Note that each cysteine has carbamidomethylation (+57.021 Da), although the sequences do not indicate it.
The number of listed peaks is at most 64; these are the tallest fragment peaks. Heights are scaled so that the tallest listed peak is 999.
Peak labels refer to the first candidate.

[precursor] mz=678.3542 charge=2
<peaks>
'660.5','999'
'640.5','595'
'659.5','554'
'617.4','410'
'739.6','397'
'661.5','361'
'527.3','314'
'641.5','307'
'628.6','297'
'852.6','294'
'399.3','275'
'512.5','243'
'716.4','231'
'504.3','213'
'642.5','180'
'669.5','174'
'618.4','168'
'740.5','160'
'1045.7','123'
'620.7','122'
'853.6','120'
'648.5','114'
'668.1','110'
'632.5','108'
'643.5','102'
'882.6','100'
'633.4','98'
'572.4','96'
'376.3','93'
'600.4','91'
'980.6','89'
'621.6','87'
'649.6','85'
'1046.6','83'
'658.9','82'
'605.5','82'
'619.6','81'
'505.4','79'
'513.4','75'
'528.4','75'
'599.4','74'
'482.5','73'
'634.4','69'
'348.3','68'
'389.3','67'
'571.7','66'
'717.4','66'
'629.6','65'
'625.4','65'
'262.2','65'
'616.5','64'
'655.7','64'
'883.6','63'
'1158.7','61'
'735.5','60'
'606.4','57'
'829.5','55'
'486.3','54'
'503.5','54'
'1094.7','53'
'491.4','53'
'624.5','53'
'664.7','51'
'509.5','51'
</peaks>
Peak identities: y_2 = 262.2; a_3 = 348.3; b_3 = 376.3; y_3 = 399.3; b_4-H2O = 486.3; b_4 = 504.3; b_4 iso1 = 505.4; y_4-H2O = 509.5; y_4 = 527.3; y_4 iso1 = 528.4; y_9(2+) = 572.4; b_5-H2O = 599.4; b_5-NH3 = 600.4; b_5 = 617.4; b_5 iso1 = 618.4; y_5 = 640.5; y_5 iso1 = 641.5; prec-H2O(2+) = 669.5; b_6 = 716.4; b_6 iso1 = 717.4; y_6 = 739.6; y_6 iso1 = 740.5; b_7 = 829.5; y_7 = 852.6; y_7 iso1 = 853.6; y_8 = 980.6; b_9 = 1094.7
Best candidate: (fo)-SPYQLVLQHSR
Assignment confidence: low, 60%
Other contenders: S(fo)PYQLVLQHSR, very low, 25%
Precursor neutral mass: 1354.694 Da

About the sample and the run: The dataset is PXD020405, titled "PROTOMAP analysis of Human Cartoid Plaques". Sample: Homo sapiens. Recorded for this sample: material: carotid atherosclerotic plaque tissue; clinical group: carotid atherosclerosis; method: SDS-PAGE in-gel tryptic digest, label-free LC-MS/MS; fraction: gel band 9. Peptides were produced with trypsin as the protease. The fragmentation method was CID. Expect fragment mass errors of up to 0.5 m/z.